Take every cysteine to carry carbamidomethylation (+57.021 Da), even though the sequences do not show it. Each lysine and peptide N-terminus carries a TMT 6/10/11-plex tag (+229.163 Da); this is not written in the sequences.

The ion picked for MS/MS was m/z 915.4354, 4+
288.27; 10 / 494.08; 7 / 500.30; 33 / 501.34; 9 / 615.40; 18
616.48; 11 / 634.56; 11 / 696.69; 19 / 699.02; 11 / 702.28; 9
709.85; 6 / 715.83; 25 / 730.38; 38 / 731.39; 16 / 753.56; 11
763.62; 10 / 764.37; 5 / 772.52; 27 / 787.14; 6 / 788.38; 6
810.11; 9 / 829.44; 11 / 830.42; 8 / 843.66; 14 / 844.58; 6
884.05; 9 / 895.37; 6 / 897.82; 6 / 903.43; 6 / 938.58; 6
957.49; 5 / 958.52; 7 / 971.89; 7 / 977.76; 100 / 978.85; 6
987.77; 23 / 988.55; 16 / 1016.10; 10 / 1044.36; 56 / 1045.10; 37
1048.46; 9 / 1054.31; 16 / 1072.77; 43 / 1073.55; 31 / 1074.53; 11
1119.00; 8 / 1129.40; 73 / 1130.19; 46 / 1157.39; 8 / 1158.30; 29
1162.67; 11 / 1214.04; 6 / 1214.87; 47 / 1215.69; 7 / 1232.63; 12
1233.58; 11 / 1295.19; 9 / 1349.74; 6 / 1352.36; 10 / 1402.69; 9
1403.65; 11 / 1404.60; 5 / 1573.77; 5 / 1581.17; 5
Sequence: AVGEPM[Oxidation]RPLAEECCQLGLGLCDQVDDPDLR
Probability: 99%
Share of listed intensity explained: 41%
Bonds covered: 14 of 29
Source protein: Importin-4 (IPO4, Q8TEX9)
Location: 554-583
Assigned peaks:
* 288.27 = y2
* 500.30 = y4
* 615.40 = y5
* 730.38 = y6
* 829.44 = y7
* 957.49 = y8
* 1232.63 = y10
* 1402.69 = y12
* 787.14 = y14++
* 494.08 = b7++
* 634.56 = b10++
* 699.02 = b11++
* 763.62 = b12++
* 1044.36 = b16++
* 1072.77 = b17++
* 1129.40 = b18++
* 1214.04 = b20++
* 958.52 = a7
* 843.66 = y15++ or b13++
* 987.77 = y17++ or b15++
* 501.34 = y4 M+1
* 731.39 = y6 M+1
* 1233.58 = y10 M+1

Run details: The origin of the sample is Homo sapiens. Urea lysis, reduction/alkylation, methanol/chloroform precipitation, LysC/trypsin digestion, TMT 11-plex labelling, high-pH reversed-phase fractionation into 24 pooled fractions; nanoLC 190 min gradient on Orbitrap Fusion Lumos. Sample conditions: run type: fraction series; strain: Jurkat; material: cells; health: T-cell acute lymphoblastic leukemia cell line; time: 4 hours; tmt channels: vehicle (DMSO) x3, ALV1 1 µM, ALV2 1 µM; fraction: 15. Cleaved with trypsin. Which instrument and fragmentation? Orbitrap Fusion Lumos and CID. Expect fragment mass errors of up to 0.5 m/z.